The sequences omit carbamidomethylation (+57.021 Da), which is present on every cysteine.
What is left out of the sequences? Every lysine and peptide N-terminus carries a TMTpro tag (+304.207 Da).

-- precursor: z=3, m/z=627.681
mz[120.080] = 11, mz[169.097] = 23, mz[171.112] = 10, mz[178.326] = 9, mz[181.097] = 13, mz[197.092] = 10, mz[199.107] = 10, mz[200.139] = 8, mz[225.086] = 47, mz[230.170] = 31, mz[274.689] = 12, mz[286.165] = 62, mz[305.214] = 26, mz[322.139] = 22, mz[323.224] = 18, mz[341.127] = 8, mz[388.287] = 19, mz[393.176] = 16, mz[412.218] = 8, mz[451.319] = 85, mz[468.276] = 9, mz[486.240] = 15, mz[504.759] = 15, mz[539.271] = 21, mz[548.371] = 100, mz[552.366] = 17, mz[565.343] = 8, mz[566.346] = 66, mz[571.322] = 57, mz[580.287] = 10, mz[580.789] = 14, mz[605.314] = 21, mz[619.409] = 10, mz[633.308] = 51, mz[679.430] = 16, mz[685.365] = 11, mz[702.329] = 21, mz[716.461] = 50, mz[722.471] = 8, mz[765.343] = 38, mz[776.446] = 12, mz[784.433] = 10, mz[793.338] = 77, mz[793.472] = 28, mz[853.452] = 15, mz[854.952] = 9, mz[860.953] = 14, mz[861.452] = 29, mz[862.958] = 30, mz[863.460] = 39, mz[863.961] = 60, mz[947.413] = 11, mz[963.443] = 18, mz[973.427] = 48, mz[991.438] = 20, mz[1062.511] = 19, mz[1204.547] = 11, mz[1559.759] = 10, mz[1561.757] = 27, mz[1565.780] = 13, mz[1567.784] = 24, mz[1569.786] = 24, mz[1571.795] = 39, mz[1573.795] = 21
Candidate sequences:
1. YFSERGDAVTK | 0.90
Modifications: only the fixed ones
Formula: C72[13C]14H135N17[15N]4O25
Monoisotopic mass: 1880.0289 Da
Bonds covered: 4 of 10
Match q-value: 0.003
Labelled peaks:
- imm. F, 120.080
- whole tag, 305.214
- y1, 451.319
- b1, 468.276
- y2, 552.366
- b7(2+), 580.287
- b7(2+) 13C, 580.789
- y4, 722.471

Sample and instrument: The material is from Homo sapiens. The sample: strain: SK-N-BE(2)C; material: cells; medium: DMEM with 10% fetal bovine serum; mixed conditions: Regorafenib vs DMSO vehicle, DHODH shRNA knockdown vs LacZ control; fraction: fraction 7. Peptides were generated by digestion with trypsin. The mass spectrometer used was Orbitrap Fusion Lumos, with HCD as the fragmentation method.